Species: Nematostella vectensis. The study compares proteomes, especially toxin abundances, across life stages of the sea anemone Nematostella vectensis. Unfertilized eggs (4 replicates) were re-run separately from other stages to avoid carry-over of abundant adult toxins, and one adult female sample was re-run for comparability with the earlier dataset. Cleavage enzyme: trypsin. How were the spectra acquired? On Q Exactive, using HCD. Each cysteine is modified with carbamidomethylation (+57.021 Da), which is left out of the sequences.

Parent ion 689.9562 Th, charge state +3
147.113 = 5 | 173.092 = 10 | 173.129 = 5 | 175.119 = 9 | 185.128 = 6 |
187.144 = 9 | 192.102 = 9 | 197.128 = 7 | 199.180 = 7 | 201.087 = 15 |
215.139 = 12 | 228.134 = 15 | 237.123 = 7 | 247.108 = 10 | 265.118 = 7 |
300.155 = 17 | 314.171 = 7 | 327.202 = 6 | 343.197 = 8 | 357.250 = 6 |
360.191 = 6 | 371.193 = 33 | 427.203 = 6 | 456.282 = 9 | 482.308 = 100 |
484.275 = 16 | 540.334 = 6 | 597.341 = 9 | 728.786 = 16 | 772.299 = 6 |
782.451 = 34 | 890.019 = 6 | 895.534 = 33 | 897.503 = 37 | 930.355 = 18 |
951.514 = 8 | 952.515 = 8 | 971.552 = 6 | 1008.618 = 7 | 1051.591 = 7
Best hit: YTIFSPADDQPCMDHDR
Reliability: fairly confident
PTMs: only the fixed ones; Mass error: +0.3 ppm; Intensity explained: 15%; Bonds covered: 6 of 16; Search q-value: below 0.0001; From protein: leucine--tRNA ligase (NEMVEDRAFT_v1g107058, A7S766); Protein positions: 95-111; Organism: Nematostella vectensis; Observed mass: 2066.847 Da; Order not fixed by the main ion series: Y1-T2, I3-F4, P6-Q10, P11-D14, H15-D16
Peak annotations: y1 (175.119), a2 (237.123), b2-H2O (247.108), b2 (265.118), b3-H2O (360.191), y3 (427.203), y12 2+ (728.786), y13 2+ (772.299), y7 (930.355)